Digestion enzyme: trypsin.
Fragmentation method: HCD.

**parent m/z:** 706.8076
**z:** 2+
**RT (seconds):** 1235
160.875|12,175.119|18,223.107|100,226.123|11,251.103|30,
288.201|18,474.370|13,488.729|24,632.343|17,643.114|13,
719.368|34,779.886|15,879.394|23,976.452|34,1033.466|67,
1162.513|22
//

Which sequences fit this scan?
SYEGPC[Carbamidomethyl]STNELR
Probability: 0.99

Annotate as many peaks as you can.
- 223.107: a2
- 1033.466: y9
- 976.452: y8
- 719.368: y6
- 251.103: b2
- 488.729: y8++
- 879.394: y7
- 1162.513: y10
- 288.201: y2
- 175.119: y1
- 632.343: y5

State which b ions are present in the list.
b2.

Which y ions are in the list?
y1, y2, y5, y6, y7, y8, y9 and y10.

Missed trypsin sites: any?
The peptide contains none.

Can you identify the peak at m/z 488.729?
mz=488.729; ion=y8++; description=the last 8 residues (PCSTNELR), charge 2+